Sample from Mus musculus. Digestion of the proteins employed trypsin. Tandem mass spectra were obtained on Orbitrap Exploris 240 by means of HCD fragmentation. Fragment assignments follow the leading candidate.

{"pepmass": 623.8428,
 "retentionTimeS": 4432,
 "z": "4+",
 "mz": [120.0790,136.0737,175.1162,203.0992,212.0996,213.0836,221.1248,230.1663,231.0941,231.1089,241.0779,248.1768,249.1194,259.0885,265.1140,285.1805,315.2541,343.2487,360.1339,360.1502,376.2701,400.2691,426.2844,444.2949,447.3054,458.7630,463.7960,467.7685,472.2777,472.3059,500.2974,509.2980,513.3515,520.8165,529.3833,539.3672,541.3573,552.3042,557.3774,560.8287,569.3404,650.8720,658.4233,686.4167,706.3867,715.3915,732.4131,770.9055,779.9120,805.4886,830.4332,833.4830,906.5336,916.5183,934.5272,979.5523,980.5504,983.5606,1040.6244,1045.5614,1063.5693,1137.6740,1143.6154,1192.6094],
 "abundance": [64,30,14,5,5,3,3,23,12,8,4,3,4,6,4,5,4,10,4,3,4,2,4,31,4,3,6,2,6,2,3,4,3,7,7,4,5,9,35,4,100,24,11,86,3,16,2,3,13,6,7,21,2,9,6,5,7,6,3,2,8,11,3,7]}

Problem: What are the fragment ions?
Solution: {"175.1162": "y1+ +R", "472.2777": "y4+ +PTV", "463.7960": "y6++ +K[TMT6plex]P", "1040.6244": "y7+ +N", "520.8165": "y7++", "1137.6740": "y8+ +P", "650.8720": "y9++ +Y", "715.3915": "y10++ +E", "779.9120": "y11++ +E", "830.4332": "y12++ +T", "343.2487": "b1+ +[TMT6plex]-L", "444.2949": "b2+ +T", "557.3774": "b3+ +I", "686.4167": "b4+ +E", "833.4830": "b5+ +F", "934.5272": "b6+ +T", "1063.5693": "b7+ +E", "1192.6094": "b8+ +E", "552.3042": "y5-NH3+", "560.8287": "y8-NH3++", "706.3867": "y10-H2O++", "770.9055": "y11-H2O++", "426.2844": "b2-H2O+", "539.3672": "b3-H2O+", "916.5183": "b6-H2O+", "1045.5614": "b7-H2O+", "315.2541": "a1+", "529.3833": "a3+", "658.4233": "a4+", "805.4886": "a5+", "906.5336": "a6+", "203.0992": "int(TE-CO)", "212.0996": "int(PN)", "213.0836": "int(TE-H2O)", "221.1248": "int(FT-CO)", "231.0941": "int(TE)", "231.1089": "int(FT-H2O)", "241.0779": "int(EE-H2O)", "249.1194": "int(FT)", "259.0885": "int(EE)", "360.1339": "int(TEE)", "732.4131": "int(YPNK[TMT6plex])", "120.0790": "immonium F", "136.0737": "immonium Y", "230.1663": "cleaved tag"}

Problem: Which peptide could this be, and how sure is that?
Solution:
  [TMT6plex]-LTIEFTEEYPNK[TMT6plex]PPTVR, secure

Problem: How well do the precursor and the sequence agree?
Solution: Error in ppm: -12.3 (calculated m/z 623.8505).

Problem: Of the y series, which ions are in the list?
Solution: y1, y4, y6, y7, y8, y9, y10, y11 and y12.

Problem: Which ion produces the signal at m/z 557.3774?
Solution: m/z 557.3774, ion b3+, the first 3 residues (LTI), charge 1+.

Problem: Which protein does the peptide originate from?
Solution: Ubiquitin-conjugating enzyme E2 A (Ube2a, Q9Z255), residues 55 to 71.